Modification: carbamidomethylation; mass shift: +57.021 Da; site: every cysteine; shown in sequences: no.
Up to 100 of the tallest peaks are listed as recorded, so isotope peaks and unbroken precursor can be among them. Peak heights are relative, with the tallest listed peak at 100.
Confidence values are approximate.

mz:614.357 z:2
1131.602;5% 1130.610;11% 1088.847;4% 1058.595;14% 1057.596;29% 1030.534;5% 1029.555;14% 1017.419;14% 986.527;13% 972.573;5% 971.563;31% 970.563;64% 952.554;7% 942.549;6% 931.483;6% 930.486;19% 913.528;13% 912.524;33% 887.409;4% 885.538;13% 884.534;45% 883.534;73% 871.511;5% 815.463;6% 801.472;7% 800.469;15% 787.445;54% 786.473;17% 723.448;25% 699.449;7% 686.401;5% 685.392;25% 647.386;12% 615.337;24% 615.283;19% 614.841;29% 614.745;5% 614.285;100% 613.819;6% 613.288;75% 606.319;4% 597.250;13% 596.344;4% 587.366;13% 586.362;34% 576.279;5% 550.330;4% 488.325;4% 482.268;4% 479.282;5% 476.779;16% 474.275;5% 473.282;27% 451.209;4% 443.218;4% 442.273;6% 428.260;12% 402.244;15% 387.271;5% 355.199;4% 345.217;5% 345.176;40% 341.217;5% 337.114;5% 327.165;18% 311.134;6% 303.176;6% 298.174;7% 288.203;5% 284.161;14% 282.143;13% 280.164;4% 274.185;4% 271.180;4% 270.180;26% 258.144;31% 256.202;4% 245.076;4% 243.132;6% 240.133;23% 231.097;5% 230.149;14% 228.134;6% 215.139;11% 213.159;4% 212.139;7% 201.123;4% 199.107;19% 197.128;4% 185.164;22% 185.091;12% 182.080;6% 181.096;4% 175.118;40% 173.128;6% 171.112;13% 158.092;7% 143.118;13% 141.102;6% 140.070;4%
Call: [Acetyl]-KSSPSILAVQR - confident, 99%
Modifications: acetylation on the N-terminus
Formula: C53H94N16O17
Calculated monoisotopic mass: 1226.6983 Da
Bond coverage: 10 of 10
From protein: Chromodomain-helicase-DNA-binding protein 1 (CHD1, O14646)
Location: 88-98
Stretches of unproven order: none
Fragment ions: a1 = 143.12; y1-NH3 = 158.09; b1 = 171.11; int(SI-CO) = 173.13; y1 = 175.12; int(SP) = 185.09; int(SI) = 201.12; int(VQ) = 228.13; a2 = 230.15; b2-H2O = 240.13; b2 = 258.14; int(PSI-H2O) = 280.16; int(PSI) = 298.17; y2 = 303.18; b3-H2O = 327.17; b3 = 345.18; y3 = 402.24; y8++ = 442.27; y4 = 473.28; y9-H2O++ = 476.78; y5 = 586.36; y5 13C = 587.37; y6 = 699.45; y7 = 786.47; y8 = 883.53; y8 13C = 884.53; y8 13C2 = 885.54; y9-H2O = 952.55; y9 = 970.56; y9 13C = 971.56; y9 13C2 = 972.57; y10 = 1057.60; y10 13C = 1058.60

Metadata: The sample was obtained from Homo sapiens. Experimental condition: run type: fraction series; strain: Jurkat; material: cell lysate; extract: ubiquitinated peptides (COFRADIC enrichment); method: Q Exactive. The method of fragmentation was HCD.